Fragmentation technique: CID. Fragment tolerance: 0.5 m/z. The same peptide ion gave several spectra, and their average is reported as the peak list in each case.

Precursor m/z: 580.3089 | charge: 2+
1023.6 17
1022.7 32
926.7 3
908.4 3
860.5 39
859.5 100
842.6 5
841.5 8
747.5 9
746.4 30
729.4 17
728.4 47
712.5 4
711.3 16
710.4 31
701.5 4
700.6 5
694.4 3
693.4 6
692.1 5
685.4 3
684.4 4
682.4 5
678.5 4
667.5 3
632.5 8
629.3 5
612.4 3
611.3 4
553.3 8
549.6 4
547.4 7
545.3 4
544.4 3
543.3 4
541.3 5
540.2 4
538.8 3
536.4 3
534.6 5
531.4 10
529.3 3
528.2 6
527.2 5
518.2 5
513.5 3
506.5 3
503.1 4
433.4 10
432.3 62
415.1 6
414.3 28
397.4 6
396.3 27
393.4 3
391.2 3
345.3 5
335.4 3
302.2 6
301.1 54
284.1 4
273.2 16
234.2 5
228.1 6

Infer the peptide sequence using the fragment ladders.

The 2+ precursor at m/z 580.3089 corresponds to a neutral mass of 1158.603 Da.

y series, C-terminal residue first, counted from water plus a proton (19.018):
y2 234.2: +215.2 = a gap that may be K/Q + S, or N + T (this step gives no order)
y4 432.3: +198.1 = a gap that may be P + T, or V + V (this step gives no order)
y5 531.4: +99.1 = V
y6 632.5: +101.1 = T
y7 746.4: +113.9 = N
y8 859.5: +113.1 = L/I
y9 1022.7: +163.2 = Y
Spacing between the final y ion and MH+: 136.9 = H

Beginning at a proton (1.007), read the b ions from the N-terminus:
b2 301.1: +300.1 = a gap that may be H + Y, or N + W (this step gives no order)
b3 414.3: +113.2 = L/I
b4 528.2: +113.9 = N
b5 629.3: +101.1 = T
b6 728.4: +99.1 = V

What the steps support is HYLNTV[198.1][215.2]; they leave the rest open. L stands for leucine or isoleucine, which have the same mass.

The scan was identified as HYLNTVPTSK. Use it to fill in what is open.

- PT: calculated 198.100, observed 198.1
- SK: calculated 215.127, observed 215.2
Whole peptide: calculated 1158.603 Da, measured 1158.603.

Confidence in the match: near certain
Ions assigned: 234.2 -> y2 | 432.3 -> y4 | 531.4 -> y5 | 632.5 -> y6 | 746.4 -> y7 | 859.5 -> y8 | 1022.7 -> y9 | 301.1 -> b2 | 414.3 -> b3 | 528.2 -> b4 | 629.3 -> b5 | 728.4 -> b6 | 841.5 -> y8-H2O | 396.3 -> b3-H2O | 611.3 -> b5-H2O | 710.4 -> b6-H2O | 908.4 -> b8-H2O | 273.2 -> a2 | 397.4 -> b3-H2O 13C | 415.1 -> b3 13C | 433.4 -> y4 13C | 711.3 -> b6-H2O 13C | 747.5 -> y7 13C | 842.6 -> y8-H2O 13C | 860.5 -> y8 13C | 1023.6 -> y9 13C